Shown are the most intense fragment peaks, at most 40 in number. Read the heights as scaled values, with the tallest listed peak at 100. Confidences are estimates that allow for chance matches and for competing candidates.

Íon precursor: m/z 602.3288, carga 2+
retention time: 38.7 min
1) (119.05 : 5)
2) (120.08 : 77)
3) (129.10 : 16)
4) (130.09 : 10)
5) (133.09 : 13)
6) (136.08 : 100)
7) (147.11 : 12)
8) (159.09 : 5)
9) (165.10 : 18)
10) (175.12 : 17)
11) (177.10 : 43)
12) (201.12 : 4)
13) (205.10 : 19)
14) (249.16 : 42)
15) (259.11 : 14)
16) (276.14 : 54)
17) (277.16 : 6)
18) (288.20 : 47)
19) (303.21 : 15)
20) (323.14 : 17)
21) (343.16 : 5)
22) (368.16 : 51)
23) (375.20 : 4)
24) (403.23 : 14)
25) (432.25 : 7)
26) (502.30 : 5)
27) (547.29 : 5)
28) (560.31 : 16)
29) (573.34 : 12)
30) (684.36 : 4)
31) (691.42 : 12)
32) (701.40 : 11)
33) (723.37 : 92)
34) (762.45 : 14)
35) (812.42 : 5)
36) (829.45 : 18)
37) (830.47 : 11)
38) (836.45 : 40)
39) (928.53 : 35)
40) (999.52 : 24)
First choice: FQVQQAVDLR 0.99
Mods: none | Formula: C53H86N16O16 | Source protein: Bone morphogenetic protein 1 (BMP1, P13497) | Residues: 66-75 | Species: Homo sapiens
Fragment annotation: 120.08 -> immonium F, 175.12 -> y1+, 259.11 -> b2-NH3+, 276.14 -> b2+, 288.20 -> y2+, 375.20 -> b3+, 403.23 -> y3+, 502.30 -> y4+, 573.34 -> y5+, 701.40 -> y6+, 829.45 -> y7+, 928.53 -> y8+

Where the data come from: Taxon: Homo sapiens. These are HCD spectra.